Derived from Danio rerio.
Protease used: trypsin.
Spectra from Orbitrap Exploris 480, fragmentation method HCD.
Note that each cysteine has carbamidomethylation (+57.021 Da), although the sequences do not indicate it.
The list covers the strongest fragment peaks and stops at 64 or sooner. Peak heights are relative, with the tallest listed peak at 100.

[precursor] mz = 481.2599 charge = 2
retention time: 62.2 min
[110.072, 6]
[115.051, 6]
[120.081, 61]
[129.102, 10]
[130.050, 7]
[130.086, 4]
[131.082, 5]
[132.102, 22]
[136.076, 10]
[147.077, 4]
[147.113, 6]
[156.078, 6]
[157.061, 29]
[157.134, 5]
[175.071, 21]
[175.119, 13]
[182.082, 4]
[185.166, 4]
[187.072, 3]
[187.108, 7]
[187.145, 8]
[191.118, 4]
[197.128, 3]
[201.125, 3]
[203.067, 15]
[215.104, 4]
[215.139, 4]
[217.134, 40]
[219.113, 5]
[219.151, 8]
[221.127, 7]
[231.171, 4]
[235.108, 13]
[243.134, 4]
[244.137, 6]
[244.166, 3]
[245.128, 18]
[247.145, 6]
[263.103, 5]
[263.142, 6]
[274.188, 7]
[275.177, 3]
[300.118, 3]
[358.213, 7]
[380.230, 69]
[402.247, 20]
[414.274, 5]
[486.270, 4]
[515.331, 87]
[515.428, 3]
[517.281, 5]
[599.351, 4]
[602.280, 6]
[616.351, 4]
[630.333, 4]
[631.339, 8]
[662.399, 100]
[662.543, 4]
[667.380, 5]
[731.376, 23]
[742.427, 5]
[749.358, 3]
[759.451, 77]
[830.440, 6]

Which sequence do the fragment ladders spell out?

A neutral mass of 960.505 Da follows from the precursor at m/z 481.2599 with charge 2+.

y-ion ladder, read starting at the C-terminus, from H2O plus a proton (19.018):
y1 175.119: +156.101 = R
y2 274.188: +99.069 = V
y3 402.247: +128.059 = Q
y4 515.331: +113.084 = L/I
y5 662.399: +147.068 = F
y6 759.451: +97.052 = P
From the last y ion up to MH+: 202.06 = a gap (could be A + M, or D + S, in either order)

b ladder, starting at 1.007 for a proton, read from the N-terminus:
b2 203.067: +202.060 = a gap (could be A + M, or D + S, in either order)
b3 300.118: +97.051 = P

Combined: [gap 202.060]PFLQVR. These steps give only the mass of each gap. Leu and Ile weigh the same, so both are written L.

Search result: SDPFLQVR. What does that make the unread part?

202.060 Da is SD, whose residues add up to 202.059.
Its calculated mass is 960.503 Da, and the precursor gives 960.505.

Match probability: 99%
Marked peaks: 120.08 (imm F); 175.07 (a2); 175.12 (y1); 203.07 (b2); 217.13 (int PF-CO); 245.13 (int PF); 274.19 (y2); 300.12 (b3); 358.21 (int PFL); 380.23 (y6(2+)); 402.25 (y3); 486.27 (int PFLQ); 515.33 (y4); 662.40 (y5); 742.43 (y6-NH3); 759.45 (y6)